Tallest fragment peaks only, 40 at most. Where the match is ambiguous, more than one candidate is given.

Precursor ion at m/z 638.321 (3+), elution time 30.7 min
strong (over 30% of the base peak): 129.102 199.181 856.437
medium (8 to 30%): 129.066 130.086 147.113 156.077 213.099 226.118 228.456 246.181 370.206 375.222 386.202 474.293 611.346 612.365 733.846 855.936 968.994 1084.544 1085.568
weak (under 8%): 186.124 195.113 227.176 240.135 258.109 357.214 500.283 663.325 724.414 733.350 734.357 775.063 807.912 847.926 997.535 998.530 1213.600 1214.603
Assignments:
156.077: y1 +H
213.099: y2 +G
Peptide call: NTLRLEKEESSHYIGH 60%; something unlisted 40%
Measured neutral mass: 1911.941 Da
Likely also present: IIKEQPQPSGKQESGSEIHVEVK/4 at m/z 637.59, with y1 147.113, b2 227.176, y2 246.181, y3 375.222, y4 474.293, y9 997.535, y11 1213.600

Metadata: This one is from Homo sapiens. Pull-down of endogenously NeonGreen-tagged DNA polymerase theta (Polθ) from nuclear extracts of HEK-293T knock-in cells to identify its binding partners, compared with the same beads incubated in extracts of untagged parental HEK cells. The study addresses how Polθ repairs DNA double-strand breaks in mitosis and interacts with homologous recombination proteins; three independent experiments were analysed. Protease for the digest: trypsin. Acquired on Orbitrap Exploris 480 with HCD.